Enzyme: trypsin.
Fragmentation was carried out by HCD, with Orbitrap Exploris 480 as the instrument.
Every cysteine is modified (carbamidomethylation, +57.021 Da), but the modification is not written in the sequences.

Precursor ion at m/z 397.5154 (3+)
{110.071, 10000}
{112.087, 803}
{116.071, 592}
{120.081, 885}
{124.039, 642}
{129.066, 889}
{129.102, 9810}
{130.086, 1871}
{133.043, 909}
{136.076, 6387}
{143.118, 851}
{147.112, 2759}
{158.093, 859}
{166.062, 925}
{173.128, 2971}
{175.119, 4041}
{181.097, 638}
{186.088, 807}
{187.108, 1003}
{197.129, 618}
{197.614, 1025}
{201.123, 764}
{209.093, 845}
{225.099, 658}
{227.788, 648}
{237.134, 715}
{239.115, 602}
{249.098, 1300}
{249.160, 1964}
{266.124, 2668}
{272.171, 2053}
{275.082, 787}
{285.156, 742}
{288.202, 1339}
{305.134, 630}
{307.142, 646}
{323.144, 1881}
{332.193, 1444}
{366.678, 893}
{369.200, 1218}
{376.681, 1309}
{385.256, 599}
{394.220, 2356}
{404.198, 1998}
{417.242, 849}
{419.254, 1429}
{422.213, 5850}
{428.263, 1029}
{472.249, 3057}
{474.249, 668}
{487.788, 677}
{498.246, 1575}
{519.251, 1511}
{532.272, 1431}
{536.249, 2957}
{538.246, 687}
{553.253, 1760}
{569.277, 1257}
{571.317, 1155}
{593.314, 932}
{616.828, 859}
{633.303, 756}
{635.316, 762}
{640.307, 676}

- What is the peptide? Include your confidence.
  YLCNAAEGHR (confident, 98%)

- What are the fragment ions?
  - 175.119: y(1)
- 369.200: y(3)
- 498.246: y(4)
- 569.277: y(5)
- 640.307: y(6)
- 158.093: y(1)-NH3
- 249.160: a(2)
- 110.071: imm(H)
- 112.087: imm(R-NH3)
- 133.043: imm(C(cam))
- 136.076: imm(Y)

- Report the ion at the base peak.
  It is imm(H) at m/z 110.071: the immonium ion of histidine.

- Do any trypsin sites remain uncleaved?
  None.